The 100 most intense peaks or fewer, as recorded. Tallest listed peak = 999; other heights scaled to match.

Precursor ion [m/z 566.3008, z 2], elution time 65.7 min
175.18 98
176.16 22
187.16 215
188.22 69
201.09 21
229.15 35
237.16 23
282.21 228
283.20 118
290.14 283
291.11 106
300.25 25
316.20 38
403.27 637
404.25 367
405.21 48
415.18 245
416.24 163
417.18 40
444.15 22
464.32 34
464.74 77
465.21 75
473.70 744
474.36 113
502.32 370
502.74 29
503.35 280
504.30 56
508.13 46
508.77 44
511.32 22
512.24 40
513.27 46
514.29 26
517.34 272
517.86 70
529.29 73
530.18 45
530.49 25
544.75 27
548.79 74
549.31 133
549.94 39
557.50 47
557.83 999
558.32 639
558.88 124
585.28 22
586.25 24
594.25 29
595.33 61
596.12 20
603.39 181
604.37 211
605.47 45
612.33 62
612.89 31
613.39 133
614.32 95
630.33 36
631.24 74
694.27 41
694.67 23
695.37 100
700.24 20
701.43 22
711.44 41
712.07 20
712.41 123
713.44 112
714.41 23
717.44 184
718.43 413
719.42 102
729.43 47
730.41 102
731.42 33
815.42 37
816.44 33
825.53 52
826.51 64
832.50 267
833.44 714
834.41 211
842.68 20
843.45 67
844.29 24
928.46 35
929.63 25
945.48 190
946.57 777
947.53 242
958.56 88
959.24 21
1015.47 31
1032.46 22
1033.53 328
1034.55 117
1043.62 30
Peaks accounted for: 175.18 y1 +R, 290.14 y2 +D, 403.27 y3 +L, 502.32 y4 +V, 603.39 y5 +T, 717.44 y6 +N, 832.50 y7 +D, 945.48 y8 +L, 473.70 y8(2+), 187.16 b2 +VS, 300.25 b3 +L, 415.18 b4 +D, 529.29 b5 +N, 630.33 b6 +T, 729.43 b7 +V, 585.28 y5-18, 815.42 y7-17, 282.21 b3-18, 511.32 b5-18, 512.24 b5-17, 612.33 b6-18, 613.39 b6-17, 711.44 b7-18, 712.41 b7-17, 825.53 b8-17, 701.43 a7
Top hit: VSLDNTVLDR
Estimated confidence: 99%
Molecular formula: C47H82N14O18; Precursor error: -5.4 ppm; Intensity explained: 33%; Backbone bonds with an ion: 8 of 9; Taxon: Prymnesium parvum; Neutral mass: 1130.587 Da

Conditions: Biological source: Prymnesium parvum. Sample conditions: strain: 12B1; material: lyophilized cell pellet; extract: tryptic peptides (urea/SDS lysate). Digestion: trypsin. The fragmentation method was CID, and the measurements were made on Orbitrap Fusion. Fragments were measured at unit resolution, so match them within 0.5 m/z.